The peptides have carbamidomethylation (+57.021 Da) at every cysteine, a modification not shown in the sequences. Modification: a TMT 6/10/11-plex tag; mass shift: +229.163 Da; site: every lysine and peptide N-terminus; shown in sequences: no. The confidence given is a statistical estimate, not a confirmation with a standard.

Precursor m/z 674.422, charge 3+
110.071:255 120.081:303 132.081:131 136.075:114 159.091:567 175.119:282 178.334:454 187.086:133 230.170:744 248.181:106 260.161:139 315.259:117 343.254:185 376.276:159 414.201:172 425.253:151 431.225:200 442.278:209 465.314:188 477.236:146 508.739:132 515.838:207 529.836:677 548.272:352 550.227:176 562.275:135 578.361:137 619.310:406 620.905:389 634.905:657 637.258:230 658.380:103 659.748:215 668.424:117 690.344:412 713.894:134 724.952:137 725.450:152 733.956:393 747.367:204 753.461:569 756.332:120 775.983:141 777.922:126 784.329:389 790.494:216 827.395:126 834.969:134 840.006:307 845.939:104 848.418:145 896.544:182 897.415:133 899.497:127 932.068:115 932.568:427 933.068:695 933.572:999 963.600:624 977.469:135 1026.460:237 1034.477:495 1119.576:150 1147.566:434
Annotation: 175.119 y1, 442.278 y4, 753.461 y7, 963.600 y9, 725.450 y11(2+), 775.983 y12(2+), 840.006 y13(2+), 343.254 b1, 465.314 b4(2+), 529.836 b5(2+), 578.361 b6(2+), 634.905 b7(2+), 733.956 b9(2+), 790.494 b10(2+), 425.253 y4-17, 724.952 b9-18(2+), 315.259 a1, 668.424 p-18(3+), 230.170 intact tag
Peptide: IQTKEPLPTLPLGR
Chance of being right: 0.99
Modified residues: only the fixed ones; Chemical formula: C87[13C]8H163N21[15N]2O24; Calculated mass: 2020.2450 Da; Cleavages seen: 10 of 13; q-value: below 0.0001; Protein: Serine protease HTRA2, mitochondrial (HTRA2, O43464); Protein's organism: Homo sapiens; Measured neutral mass: 2020.244 Da; Residues the ladder does not order: P8-T9, P11-G13

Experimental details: Species of origin: Homo sapiens. Experimental condition: material: cultured cells. The protein sample was treated with trypsin for digestion. Measured on Orbitrap Fusion Lumos (HCD).